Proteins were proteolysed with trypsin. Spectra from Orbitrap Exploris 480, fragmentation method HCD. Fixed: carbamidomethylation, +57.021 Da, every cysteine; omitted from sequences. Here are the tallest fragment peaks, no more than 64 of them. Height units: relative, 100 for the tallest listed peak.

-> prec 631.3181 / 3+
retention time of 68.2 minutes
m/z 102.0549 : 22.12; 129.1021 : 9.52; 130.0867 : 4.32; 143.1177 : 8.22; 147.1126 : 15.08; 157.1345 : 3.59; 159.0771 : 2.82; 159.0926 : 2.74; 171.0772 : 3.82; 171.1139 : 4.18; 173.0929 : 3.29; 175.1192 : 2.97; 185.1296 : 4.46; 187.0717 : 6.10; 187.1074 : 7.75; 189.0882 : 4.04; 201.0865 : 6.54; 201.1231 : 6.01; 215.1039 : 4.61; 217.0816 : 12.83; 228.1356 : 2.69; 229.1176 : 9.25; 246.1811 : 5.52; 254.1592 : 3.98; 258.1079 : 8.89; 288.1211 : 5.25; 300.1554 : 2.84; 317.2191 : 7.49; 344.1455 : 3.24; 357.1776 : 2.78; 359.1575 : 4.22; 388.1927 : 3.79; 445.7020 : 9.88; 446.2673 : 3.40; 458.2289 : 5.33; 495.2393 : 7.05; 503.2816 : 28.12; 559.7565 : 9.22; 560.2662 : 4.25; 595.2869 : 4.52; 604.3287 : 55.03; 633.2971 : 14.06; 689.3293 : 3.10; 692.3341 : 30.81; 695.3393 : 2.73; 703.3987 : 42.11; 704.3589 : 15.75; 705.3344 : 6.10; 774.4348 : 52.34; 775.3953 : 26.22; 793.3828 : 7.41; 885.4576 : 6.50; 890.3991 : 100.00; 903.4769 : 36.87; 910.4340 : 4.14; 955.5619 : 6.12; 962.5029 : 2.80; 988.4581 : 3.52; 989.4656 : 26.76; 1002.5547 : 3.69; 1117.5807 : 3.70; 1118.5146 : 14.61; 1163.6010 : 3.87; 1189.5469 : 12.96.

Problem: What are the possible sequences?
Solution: RPSYEAADVEAVTGEAVK
Posterior probability: 99%

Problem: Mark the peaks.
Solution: b8 (890.40); y6 (604.33); y8 (774.43); y7 (703.40); y9 (903.48); y5 (503.28); b9 (989.47); immonium E (102.05); y1 (147.11); b10 (1118.51); b5 (633.30); b11 (1189.55); b8^2+ (445.70); y1-H2O (129.10); internal VE (229.12); b10^2+ (559.76); internal AAD (258.11); internal AV-CO (143.12); internal DV-CO (187.11); y3 (317.22); b9^2+ (495.24); internal EA (201.09); y9-H2O (885.46); internal AD (187.07); internal VT (201.12); y2 (246.18); internal TGE (288.12); internal DV (215.10); b11^2+ (595.29); y1-NH3 (130.09); internal TGEA (359.16); internal AV (171.11); b2 (254.16); b7^2+ (388.19); y11 (1117.58); y10 (1002.55); y4 (446.27); internal EA-CO (173.09); internal DVE (344.15); internal VEA (300.16); internal TG (159.08); internal AADV (357.18); b13^2+ (695.34)

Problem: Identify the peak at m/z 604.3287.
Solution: The peak at m/z 604.3287 is y6: the last 6 residues (TGEAVK), charge 1+.